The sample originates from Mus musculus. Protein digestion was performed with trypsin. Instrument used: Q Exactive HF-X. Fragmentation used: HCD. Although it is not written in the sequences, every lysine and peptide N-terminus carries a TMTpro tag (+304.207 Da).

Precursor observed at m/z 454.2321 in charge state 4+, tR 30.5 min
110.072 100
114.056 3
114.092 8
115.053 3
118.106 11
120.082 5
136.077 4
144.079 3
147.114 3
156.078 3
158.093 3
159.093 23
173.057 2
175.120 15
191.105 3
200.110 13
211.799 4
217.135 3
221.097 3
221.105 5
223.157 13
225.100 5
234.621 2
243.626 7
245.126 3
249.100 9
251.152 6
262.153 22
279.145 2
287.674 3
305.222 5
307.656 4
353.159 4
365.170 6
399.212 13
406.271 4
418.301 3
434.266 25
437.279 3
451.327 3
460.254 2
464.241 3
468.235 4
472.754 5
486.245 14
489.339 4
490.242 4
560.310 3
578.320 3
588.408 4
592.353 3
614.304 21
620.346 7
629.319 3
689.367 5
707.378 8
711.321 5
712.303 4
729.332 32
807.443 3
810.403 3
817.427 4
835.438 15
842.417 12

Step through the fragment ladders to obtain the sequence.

Neutral precursor mass: 1812.899 Da, from m/z 454.2321 at charge 4+.

Here is the y series, read from the C-terminus and starting from water plus a proton (19.018):
y1 175.120: +156.102 = R
y2 262.153: +87.033 = S
y3 399.212: +137.059 = H
y4 486.245: +87.033 = S
y? 614.304: +128.059 = a gap that may be Q, or A + G (this step gives no order)
y? 729.332: +115.028 = a gap consistent with D
y? 842.417: +113.085 = L/I
Remaining mass between the last y ion and MH+: 971.49 = a gap that this step does not resolve

For the b series, read from the N-terminus and start from a proton (1.007):
b2 620.346: +619.339 = a gap that may be E + W, after taking off the terminal +304.21 (this step gives no order)
b3 707.378: +87.032 = S
b4 835.438: +128.060 = Q

b 835.438 plus y 842.417 differs from the neutral mass plus two protons by 137.06 = H

Sequence with mass gaps: [619.339 Da]SQHL[115.028 Da][128.059 Da]SHSR. Leu and Ile weigh the same, so both are written L.

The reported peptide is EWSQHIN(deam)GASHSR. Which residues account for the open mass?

619.339: (tmtpro)-EW, 619.329 by calculation
115.028: N(deam), 115.027 by calculation
128.059: GA, 128.059 by calculation
The peptide's calculated mass is 1812.883 Da.

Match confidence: confident
Marked peaks:
110.07	immonium H
158.09	y1-NH3
159.09	immonium W
173.06	N(deam)G internal
175.12	y1
191.11	y3-H2O++
200.11	y3++
223.16	HI-CO internal
225.10	SH internal
234.62	y4-H2O++
243.63	y4++
245.13	y2-NH3
251.15	HI internal
262.15	y2
279.15	y5++
307.66	y6++
353.16	SQH internal
365.17	y7++
399.21	y3
468.24	y4-H2O
486.25	y4
490.24	y9++
614.30	y6
620.35	b2
629.32	b8++
689.37	b3-H2O
707.38	b3
711.32	y7-H2O
712.30	y7-NH3
729.33	y7
807.44	a4
817.43	b4-H2O
835.44	b4
842.42	y8